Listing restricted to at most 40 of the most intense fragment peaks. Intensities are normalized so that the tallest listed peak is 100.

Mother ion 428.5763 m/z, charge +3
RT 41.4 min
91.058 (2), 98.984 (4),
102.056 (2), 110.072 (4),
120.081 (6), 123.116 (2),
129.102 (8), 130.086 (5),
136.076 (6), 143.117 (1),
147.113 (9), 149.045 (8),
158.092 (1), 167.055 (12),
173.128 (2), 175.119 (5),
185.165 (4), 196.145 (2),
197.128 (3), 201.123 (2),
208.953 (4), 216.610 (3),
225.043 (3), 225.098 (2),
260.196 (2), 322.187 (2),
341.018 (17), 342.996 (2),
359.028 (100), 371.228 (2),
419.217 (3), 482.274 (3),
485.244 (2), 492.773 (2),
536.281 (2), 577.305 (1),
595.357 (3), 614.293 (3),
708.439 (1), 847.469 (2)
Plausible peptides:
1. VLSHNLC(cam)TVLK [strong]
Mods: carbamidomethylation on C7
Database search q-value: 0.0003
Organism: Mus musculus
Neutral mass: 1282.707 Da
Fragment annotation:
m/z 147.113: y1
m/z 129.102: y1-H2O
m/z 130.086: y1-NH3
m/z 110.072: Imm-H
m/z 185.165: a2
m/z 260.196: y2
m/z 492.773: y8^2
m/z 847.469: y7
m/z 536.281: y9^2

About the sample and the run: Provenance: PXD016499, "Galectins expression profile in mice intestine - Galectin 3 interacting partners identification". The sample was prepared from Mus musculus. Cleavage enzyme: trypsin. The data were collected using HCD fragmentation.